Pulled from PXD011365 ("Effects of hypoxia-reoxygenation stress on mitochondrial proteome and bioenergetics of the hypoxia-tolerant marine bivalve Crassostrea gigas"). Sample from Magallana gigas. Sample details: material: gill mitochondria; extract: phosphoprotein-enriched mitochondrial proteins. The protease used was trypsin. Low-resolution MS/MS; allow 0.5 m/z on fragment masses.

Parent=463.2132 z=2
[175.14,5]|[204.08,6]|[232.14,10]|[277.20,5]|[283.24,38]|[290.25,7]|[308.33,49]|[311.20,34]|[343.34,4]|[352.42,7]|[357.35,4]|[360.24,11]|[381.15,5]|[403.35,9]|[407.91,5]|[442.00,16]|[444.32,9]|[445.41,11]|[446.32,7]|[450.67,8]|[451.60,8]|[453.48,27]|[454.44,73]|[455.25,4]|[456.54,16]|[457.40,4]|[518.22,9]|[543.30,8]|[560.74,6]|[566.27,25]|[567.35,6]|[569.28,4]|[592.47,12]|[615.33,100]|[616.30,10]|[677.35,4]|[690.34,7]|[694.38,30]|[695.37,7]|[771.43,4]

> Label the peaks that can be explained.
y1 (175.14) | a2 (204.08) | b2 (232.14) | y2 (290.25) | b3 (360.24) | y3 (403.35) | precursor-H2O²⁺ (454.44) | y4 (566.27) | y4 isotope (567.35) | y5-NH3 (677.35) | y5 (694.38) | y5 isotope (695.37)

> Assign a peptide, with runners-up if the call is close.
1. C[+57.0215]AQYLDR (confidence 99%)

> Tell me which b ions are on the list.
b2 and b3.